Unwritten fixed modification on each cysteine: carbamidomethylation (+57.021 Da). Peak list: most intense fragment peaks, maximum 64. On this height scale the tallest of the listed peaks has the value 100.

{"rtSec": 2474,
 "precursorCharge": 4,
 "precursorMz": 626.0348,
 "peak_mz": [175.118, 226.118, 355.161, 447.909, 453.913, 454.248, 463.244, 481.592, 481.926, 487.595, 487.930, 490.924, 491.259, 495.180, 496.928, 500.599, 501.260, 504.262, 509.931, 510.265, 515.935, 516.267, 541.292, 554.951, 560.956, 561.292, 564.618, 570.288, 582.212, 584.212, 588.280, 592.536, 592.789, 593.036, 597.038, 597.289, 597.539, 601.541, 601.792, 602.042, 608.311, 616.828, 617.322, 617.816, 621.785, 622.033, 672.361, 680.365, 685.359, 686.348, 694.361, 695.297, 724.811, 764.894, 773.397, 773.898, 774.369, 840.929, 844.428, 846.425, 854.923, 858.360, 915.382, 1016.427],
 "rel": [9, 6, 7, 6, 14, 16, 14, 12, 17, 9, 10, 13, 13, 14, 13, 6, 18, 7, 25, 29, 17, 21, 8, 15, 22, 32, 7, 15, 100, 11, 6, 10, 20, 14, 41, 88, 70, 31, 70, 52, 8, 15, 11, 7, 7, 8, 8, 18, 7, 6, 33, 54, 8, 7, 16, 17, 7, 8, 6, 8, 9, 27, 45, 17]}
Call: EGNVRVS(ph)RELAGHTGYLSCCR
Probability correct: 90%
PTMs: phosphorylation on S7 | Precursor error: +0.0 ppm | Share of listed intensity explained: 35% | Bonds covered: 7 of 20 | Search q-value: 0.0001 | Source protein: Guanine nucleotide-binding protein G(I)/G(S)/G(T) subunit beta-1 (Gnb1, P62874) | Position in protein: 130-150 | Neutral mass: 2500.110 Da
Assigned peaks: 175.118 -> y1, 495.180 -> y3, 582.212 -> y4, 695.297 -> y5, 858.360 -> y6, 915.382 -> y7, 1016.427 -> y8, 601.792 -> b10-18(2+), 694.361 -> b13-98(2+), 773.397 -> b15-98(2+), 854.923 -> b16-98(2+), 601.541 -> precursor-98(4+), 773.898 -> b15-98(2+) 13C

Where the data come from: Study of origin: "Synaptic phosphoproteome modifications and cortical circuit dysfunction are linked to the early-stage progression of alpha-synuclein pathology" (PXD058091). Species: Mus musculus. The sample: strain: C57; material: sensorimotor cortex homogenate; treatment: alpha-synuclein preformed fibrils; time: 3 months post-injection; extract: phosphopeptide enrichment (PolyMAC). The peptides result from digestion with trypsin. Spectra were recorded on Orbitrap Fusion Lumos using HCD fragmentation.